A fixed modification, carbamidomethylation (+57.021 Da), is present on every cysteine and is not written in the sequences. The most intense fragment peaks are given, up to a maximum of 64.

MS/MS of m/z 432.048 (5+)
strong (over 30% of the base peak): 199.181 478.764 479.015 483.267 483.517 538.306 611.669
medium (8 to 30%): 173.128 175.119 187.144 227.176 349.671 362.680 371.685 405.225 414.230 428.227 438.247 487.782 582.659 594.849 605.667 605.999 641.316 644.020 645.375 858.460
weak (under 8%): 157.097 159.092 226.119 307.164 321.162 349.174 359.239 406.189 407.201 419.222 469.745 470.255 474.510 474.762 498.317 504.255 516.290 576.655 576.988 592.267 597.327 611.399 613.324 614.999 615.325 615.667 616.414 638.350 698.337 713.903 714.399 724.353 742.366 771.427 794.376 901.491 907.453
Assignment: LLPSYRHTITVSCLRAIR
How sure: 99%
Other contenders: none in contention
PTMs: only the fixed ones | Calculated mass: 2155.2048 Da | Protein: Transcription initiation factor TFIID subunit 2 (TAF2, Q6P1X5) | Location: 842-859 | Protein's organism: Homo sapiens | Measured neutral mass: 2155.204 Da | Stretches of unproven order: Y5-R6, S12-R15, A16-I17
Annotated peaks: y1 (175.119), y3 (359.239), y7++ (438.247), y8++ (487.782), y9++ (538.306), y10++ (594.849), y11++ (645.375), y12++ (713.903), y14+++ (582.659), y15+++ (611.669), y16+++ (644.020), b2 (227.176), y4-NH3 (498.317), y5-NH3 (611.399), y6-NH3 (771.427), y7-NH3 (858.460), a2 (199.181), internal SYR (407.201), internal PSYR (504.255), internal PSYRH (641.316), internal PSYRHT (742.366), y12++ 13C (714.399)

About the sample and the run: The specimen is from Homo sapiens. Conditions of this sample: strain: U2OS; treatment: hydroxyurea; time: 24 h; extract: His10-SUMO-2 conjugate purification (denaturing). Digestion was done with trypsin. Fragment ions were generated by HCD.